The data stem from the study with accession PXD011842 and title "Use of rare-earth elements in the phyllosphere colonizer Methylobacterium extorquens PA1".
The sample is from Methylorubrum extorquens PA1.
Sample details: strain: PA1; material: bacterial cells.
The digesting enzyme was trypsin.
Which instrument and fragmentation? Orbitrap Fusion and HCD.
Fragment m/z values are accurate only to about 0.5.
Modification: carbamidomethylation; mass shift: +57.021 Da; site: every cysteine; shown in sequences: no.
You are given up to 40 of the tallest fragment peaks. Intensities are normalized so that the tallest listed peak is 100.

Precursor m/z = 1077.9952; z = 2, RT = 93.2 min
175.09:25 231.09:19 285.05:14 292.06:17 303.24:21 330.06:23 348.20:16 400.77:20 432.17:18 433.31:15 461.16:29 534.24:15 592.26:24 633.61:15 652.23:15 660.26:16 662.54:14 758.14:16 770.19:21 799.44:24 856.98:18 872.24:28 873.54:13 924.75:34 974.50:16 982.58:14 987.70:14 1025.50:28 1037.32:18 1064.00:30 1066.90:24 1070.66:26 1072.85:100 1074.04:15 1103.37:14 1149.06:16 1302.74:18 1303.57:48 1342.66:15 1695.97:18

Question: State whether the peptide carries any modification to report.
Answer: No, there is none to report.

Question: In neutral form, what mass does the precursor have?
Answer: 2153.976 Da, the result of (m/z minus 1.00728) times 2.

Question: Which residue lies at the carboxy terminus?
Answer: Residue: arginine (R).

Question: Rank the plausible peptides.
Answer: FTVLMCTPAFDPDDLEGAR - 99%

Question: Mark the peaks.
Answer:
  175.09 y1
  231.09 b2-H2O
  285.05 y3-H2O
  303.24 y3
  330.06 b3-H2O
  348.20 b3
  432.17 y4
  461.16 b4
  592.26 b5
  652.23 y12^2
  660.26 y6
  758.14 y7-NH3
  872.24 y8
  1302.74 y12